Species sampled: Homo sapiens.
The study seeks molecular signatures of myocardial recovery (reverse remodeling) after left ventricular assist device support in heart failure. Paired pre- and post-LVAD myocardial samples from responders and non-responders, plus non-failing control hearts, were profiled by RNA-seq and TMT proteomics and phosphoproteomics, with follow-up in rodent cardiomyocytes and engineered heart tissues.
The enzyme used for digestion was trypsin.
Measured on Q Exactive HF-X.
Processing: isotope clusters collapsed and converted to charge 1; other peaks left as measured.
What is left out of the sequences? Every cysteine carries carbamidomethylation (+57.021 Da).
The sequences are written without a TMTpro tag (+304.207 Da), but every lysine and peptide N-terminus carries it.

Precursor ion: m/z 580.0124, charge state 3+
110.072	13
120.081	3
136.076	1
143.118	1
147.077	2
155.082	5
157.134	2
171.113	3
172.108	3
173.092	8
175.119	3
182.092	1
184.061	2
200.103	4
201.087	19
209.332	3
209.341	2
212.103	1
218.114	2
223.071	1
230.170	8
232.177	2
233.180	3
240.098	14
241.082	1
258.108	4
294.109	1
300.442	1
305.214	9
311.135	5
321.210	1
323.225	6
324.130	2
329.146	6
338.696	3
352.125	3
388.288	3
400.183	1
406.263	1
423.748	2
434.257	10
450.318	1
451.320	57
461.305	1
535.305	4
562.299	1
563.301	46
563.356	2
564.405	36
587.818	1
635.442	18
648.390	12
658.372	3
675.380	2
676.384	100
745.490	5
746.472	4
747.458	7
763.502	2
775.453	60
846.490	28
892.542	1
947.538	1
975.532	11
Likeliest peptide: EELVAEQAIK (confidence 0.85); alternatively EELVAEQALK (confidence 0.15)
Mass alone cannot separate the I and L versions.
Mods: only the fixed ones
Monoisotopic mass: 1737.0169 Da
Mass error: -0.9 ppm
Share of listed intensity explained: 85%
Bond coverage: 9 of 9
Ion assignments for the leading candidate: 143.12 = internal VA-CO, 171.11 = internal VA, 172.11 = internal QA-CO, 173.09 = internal AE-CO, 200.10 = internal QA, 201.09 = internal AE, 240.10 = internal EQ-H2O, 258.11 = internal EQ, 305.21 = cleaved tag, 311.14 = internal AEQ-H2O, 329.15 = internal AEQ, 400.18 = internal AEQA, 406.26 = a1+, 434.26 = b1+, 451.32 = y1+, 535.31 = a2+, 563.30 = b2+, 564.41 = y2+, 635.44 = y3+, 648.39 = a3+, 658.37 = b3-H2O+, 676.38 = b3+, 745.49 = y4-H2O+, 746.47 = y4-NH3+, 747.46 = a4+, 763.50 = y4+, 775.45 = b4+, 846.49 = b5+, 892.54 = y5+, 947.54 = a6+, 975.53 = b6+